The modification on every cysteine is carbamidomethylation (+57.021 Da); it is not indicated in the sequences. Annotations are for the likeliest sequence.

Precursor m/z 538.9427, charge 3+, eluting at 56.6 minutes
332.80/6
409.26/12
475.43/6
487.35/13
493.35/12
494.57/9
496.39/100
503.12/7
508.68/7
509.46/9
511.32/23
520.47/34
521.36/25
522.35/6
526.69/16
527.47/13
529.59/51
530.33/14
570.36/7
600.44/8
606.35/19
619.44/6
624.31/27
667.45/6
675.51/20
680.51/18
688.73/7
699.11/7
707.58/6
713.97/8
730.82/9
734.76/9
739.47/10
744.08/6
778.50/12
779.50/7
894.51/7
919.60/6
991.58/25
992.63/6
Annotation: y5^2 = 332.80, y7 = 894.51, y8 = 991.58, y8^2 = 496.39, y12^2 = 675.51, y13^2 = 739.47, b5 = 511.32, b6 = 624.31, b13^2 = 734.76, b6-18 = 606.35, y8-18^2 or y13-18^3 = 487.35, b5-18 or y13^3 = 493.35, y8 isotope = 992.63
Top candidate: HQSASIPDDLKFEK
Confidence: 0.99
Not ruled out: -
Molecular formula: C71H111N19O24 | Error: +0.8 ppm | Explained intensity: 46% | Cleavages seen: 7 of 13 | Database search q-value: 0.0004 | Organism: Staphylococcus aureus | Neutral mass: 1613.806 Da

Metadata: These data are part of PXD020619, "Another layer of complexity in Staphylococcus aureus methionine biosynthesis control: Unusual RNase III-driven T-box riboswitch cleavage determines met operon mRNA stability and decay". The sample was prepared from Staphylococcus aureus subsp. aureus str. Newman. Digestion was done with trypsin. Note that fragmentation was by CID. Fragment masses are of low resolution, good to about 0.5 m/z.